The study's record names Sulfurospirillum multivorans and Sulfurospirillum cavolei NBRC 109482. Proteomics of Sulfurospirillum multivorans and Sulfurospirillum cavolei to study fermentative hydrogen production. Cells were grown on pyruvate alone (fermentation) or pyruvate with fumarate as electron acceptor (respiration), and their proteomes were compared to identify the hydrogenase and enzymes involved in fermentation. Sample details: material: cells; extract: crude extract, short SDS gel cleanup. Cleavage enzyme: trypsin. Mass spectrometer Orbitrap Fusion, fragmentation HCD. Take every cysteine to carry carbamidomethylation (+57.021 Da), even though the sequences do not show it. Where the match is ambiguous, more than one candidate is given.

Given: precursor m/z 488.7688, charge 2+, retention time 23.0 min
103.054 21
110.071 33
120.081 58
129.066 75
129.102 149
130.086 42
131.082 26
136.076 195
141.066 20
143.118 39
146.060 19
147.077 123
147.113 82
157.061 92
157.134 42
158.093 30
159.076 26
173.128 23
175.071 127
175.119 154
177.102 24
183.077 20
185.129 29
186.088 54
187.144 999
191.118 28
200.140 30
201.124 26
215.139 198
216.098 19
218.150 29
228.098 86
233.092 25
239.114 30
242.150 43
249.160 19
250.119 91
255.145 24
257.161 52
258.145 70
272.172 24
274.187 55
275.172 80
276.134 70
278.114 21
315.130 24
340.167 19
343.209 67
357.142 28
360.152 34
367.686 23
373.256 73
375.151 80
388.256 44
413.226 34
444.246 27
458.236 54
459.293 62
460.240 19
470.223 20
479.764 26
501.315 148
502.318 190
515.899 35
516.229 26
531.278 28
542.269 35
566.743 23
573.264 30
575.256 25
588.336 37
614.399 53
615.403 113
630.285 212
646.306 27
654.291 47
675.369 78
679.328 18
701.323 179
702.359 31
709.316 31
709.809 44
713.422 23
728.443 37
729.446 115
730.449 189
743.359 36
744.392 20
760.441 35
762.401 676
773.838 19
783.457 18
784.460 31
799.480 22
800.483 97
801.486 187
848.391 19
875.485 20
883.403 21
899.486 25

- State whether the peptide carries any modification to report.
  None to report.

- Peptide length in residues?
  Its length is 9 residues.

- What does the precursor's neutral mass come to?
  It comes to 975.523 Da, via (m/z − 1.00728) × 2.

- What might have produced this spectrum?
  * TLSSEALQK - 0.99

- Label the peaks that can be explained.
  a2 187.144, y7 762.401, b2 215.139, y1-18 129.102, y1 147.113, y2 275.172, SSEA internal 375.151, y6 675.369, y2-17 258.145, y4 459.293, y2-18 257.161, y3 388.256, y1-17 130.086, y5 588.336, precursor-18^2 479.764, y8 875.485, y7-18 744.392
Looks chimeric with: ALKENYPDSPEAK, 3+, precursor 487.91. Ions: b2 185.129, y2 218.150, y4 444.246, y5 531.278, y6 646.306, y7 743.359